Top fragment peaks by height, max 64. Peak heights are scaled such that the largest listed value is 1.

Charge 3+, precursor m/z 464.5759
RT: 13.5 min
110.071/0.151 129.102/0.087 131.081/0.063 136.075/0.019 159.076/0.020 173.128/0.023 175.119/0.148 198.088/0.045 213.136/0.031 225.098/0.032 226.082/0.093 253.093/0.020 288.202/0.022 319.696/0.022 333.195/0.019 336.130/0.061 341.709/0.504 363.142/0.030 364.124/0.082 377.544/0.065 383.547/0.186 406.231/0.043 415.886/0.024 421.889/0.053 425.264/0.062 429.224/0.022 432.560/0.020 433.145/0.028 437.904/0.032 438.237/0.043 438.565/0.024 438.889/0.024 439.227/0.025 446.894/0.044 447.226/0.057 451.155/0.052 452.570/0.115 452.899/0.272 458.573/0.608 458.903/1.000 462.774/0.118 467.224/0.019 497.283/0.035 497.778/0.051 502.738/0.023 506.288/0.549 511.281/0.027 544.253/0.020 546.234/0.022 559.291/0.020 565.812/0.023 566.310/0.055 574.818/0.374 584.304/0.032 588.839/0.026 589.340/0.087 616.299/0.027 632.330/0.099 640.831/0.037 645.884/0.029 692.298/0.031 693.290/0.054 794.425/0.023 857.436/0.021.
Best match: QDHSLETRHIR - high, 99%
Modifications: none; Formula: C57H94N22O19; Precursor error: -0.5 ppm; Cleavages seen: 9 of 10
Peak annotations: 110.071 H immonium, 175.119 y1, 213.136 y3^2, 225.098 internal HS, 226.082 b2-18, 253.093 internal DH, 288.202 y2, 333.195 y5-17^2, 341.709 y5^2, 363.142 b3-18, 364.124 b3-17, 383.547 y9^3, 406.231 y6^2, 421.889 y10^3, 425.264 y3, 451.155 b4-17, 458.573 precursor-18^3, 458.903 precursor-17^3, 462.774 y7^2, 467.224 internal HSLE, 497.283 y8-18^2, 497.778 y8-17^2, 506.288 y8^2, 544.253 b9-17^2, 565.812 y9-18^2, 566.310 y9-17^2, 574.818 y9^2, 632.330 y10^2, 692.298 b6-18, 693.290 b6-17, 794.425 y6-17

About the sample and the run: Sample details: run type: standard. Fragmentation technique: HCD. Material: synthetic peptides.